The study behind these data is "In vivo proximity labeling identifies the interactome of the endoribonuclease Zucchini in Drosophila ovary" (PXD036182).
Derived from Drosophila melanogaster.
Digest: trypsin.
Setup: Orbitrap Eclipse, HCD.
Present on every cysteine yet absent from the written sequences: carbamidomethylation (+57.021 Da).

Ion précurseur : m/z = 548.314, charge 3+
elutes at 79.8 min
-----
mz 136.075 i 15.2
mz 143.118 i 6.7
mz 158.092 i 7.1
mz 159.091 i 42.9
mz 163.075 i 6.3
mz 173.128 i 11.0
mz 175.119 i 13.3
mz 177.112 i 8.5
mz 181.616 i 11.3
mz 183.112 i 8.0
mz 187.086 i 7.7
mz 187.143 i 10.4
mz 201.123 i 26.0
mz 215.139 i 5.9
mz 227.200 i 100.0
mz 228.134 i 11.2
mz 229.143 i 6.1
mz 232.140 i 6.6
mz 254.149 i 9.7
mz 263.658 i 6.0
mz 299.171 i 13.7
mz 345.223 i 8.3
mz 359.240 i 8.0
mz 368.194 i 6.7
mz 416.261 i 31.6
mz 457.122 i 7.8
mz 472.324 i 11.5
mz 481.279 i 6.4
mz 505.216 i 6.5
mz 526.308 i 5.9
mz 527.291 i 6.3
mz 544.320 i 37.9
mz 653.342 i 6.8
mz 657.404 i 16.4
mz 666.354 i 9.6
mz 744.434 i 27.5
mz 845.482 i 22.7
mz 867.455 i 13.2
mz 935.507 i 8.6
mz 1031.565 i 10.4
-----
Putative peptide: LNALSLWTSLQALGR
Match confidence: 99%
PTMs: none
Molecular formula: C74H123N21O21
Calculated monoisotopic mass: 1641.9202 Da
Backbone bonds with an ion: 11 of 14
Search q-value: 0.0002
Source protein: Pyridoxal-dependent decarboxylase domain-containing protein 1 (Dmel\CG1486, Q9VRG8)
Residues: 364-378
Taxon: Drosophila melanogaster
Precursor neutral mass: 1641.920 Da
Order taken from the database: L1-N2, L4-L6
Explained peaks:
immonium W	159.091
y5	544.320
y4	416.261
y7	744.434
internal-LS	201.123
y8	845.482
y6	657.404
b3	299.171
y1	175.119
b2	228.134
internal-LS-CO	173.128
y9	1031.565
y3	345.223
internal-LS-H2O	183.112
y1-NH3	158.092
y2	232.140
b5-H2O	481.279
y5-NH3	527.291